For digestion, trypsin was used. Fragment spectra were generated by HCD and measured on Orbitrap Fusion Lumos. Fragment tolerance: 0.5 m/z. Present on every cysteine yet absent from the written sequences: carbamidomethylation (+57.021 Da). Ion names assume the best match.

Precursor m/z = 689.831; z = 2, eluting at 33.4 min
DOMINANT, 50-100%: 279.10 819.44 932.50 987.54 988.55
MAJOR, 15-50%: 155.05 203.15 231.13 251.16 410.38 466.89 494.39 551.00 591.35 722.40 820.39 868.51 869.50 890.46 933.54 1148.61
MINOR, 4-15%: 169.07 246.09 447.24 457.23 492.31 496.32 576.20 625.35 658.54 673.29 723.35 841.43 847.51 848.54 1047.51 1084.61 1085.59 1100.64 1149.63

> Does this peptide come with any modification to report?
None.

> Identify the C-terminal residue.
Residue: lysine (K).

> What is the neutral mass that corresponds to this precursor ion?
The expression (m/z − 1.00728) × 2 evaluates to 1377.647 Da.

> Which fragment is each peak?
a2 = 251.16; b2 = 279.10; y7(2+) = 410.38; y4 = 492.31; y9(2+) = 494.39; y10(2+) = 551.00; y5 = 591.35; y6 = 722.40; y6 iso1 = 723.35; y7 = 819.44; y7 iso1 = 820.39; y8 = 890.46; y9 = 987.54; y9 iso1 = 988.55; y10 = 1100.64

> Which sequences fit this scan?
1. YDLPAPMVETDK | secure

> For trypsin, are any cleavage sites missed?
It has none.

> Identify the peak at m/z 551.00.
Ion: y10(2+). m/z: 551.00. Corresponds to the last 10 residues (LPAPMVETDK), charge 2+.

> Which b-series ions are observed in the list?
b2.

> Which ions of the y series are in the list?
y4, y5, y6, y7, y8, y9 and y10.